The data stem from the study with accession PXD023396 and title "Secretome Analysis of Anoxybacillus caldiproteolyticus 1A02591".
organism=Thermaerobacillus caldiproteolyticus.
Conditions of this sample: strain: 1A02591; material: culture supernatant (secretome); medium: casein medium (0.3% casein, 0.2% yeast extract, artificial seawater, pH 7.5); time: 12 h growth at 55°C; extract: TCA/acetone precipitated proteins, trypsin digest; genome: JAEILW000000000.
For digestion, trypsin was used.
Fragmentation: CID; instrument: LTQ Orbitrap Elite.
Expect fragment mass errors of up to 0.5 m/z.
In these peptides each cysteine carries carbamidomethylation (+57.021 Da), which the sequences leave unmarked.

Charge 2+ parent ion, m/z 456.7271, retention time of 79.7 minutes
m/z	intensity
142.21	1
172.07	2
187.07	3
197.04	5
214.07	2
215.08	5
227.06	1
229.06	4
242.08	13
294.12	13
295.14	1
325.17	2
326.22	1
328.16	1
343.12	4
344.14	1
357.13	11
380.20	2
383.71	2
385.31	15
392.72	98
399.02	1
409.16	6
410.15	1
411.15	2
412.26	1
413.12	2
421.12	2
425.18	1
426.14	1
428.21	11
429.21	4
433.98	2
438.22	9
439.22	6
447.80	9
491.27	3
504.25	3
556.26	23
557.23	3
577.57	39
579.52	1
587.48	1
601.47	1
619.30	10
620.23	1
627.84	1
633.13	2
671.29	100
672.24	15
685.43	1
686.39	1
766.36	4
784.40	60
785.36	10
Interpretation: GAIDFDFK [very strong, 99%]
Elemental formula: C43H61N9O13 | Mass error: +0.8 ppm | Backbone bonds with an ion: 6 of 7 | Taxon: Thermaerobacillus caldiproteolyticus | Precursor neutral mass: 911.440 Da | Residues whose order the peaks leave open: F7-K8
Ion assignments: 214.07 is a3, 242.08 is b3, 294.12 is y2, 357.13 is b4, 392.72 is y6++, 409.16 is y3, 410.15 is y3 isotope, 428.21 is y7++, 447.80 is precursor-H2O++, 504.25 is b5, 556.26 is y4, 557.23 is y4 isotope, 619.30 is b6, 620.23 is b6 isotope, 671.29 is y5, 672.24 is y5 isotope, 784.40 is y6, 785.36 is y6 isotope